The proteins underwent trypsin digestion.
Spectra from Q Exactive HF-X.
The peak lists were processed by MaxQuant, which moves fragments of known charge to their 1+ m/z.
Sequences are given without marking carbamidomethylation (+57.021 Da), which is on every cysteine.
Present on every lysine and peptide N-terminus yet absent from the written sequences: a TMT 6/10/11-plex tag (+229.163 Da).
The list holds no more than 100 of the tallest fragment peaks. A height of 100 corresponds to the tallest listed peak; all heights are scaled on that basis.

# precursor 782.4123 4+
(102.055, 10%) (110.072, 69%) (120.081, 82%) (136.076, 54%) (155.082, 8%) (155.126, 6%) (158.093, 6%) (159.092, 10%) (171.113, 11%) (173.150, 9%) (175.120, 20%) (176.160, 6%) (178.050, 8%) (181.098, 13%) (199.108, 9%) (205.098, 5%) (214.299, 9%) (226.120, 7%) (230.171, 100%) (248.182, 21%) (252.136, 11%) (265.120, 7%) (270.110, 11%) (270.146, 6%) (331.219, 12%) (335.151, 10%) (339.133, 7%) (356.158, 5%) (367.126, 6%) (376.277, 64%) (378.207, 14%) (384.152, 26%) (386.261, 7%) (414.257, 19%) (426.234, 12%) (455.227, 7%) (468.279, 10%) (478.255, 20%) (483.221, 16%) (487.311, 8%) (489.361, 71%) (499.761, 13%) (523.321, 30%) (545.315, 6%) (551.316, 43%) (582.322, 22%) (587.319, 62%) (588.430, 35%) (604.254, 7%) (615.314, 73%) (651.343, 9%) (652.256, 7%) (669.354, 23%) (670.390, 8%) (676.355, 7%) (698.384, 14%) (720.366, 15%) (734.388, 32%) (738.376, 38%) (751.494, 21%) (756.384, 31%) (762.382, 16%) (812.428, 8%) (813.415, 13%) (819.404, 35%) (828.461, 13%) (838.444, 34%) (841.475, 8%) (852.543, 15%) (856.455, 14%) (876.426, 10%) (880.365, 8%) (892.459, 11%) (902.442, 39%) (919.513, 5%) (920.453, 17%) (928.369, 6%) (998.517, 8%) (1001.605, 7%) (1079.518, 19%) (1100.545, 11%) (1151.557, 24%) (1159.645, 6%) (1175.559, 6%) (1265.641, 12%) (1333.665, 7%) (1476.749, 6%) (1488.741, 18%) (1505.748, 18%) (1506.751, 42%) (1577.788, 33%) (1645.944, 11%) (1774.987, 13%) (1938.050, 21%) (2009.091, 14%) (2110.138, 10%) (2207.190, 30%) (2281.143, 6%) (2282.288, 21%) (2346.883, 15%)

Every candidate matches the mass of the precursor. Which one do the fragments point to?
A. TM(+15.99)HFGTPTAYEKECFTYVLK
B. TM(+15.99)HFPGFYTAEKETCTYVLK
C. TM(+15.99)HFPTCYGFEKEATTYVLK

A, peptide TM(+15.99)HFGTPTAYEKECFTYVLK. Per candidate, the matched b and y ions number 18 for A, 9 for B and 9 for C.

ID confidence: very high
Identified fragments: 376.277 y1 | 489.361 y2 | 588.430 y3 | 751.494 y4 | 852.543 y5 | 1159.645 y7 | 1645.944 y9 | 1774.987 y10 | 1938.050 y11 | 2009.091 y12 | 2110.138 y13 | 2207.190 y14 | 331.219 b1 | 478.255 b2 | 615.314 b3 | 762.382 b4 | 819.404 b5 | 920.453 b6 | 414.257 b2-CH4SO | 551.316 b3-CH4SO | 698.384 b4-CH4SO | 856.455 b6-CH4SO | 902.442 b6-H2O | 1100.545 b8-H2O | 587.319 a3 | 734.388 a4 | 892.459 a6 | 171.113 internal TP-CO | 181.098 internal TP-H2O | 199.108 internal TP | 205.098 internal FG | 252.136 internal PTA-H2O | 265.120 internal TY | 270.146 internal PTA | 487.311 internal EK | 919.513 internal PTAYEK | 102.055 E immonium | 110.072 H immonium | 120.081 F immonium | 136.076 Y immonium | 230.171 whole tag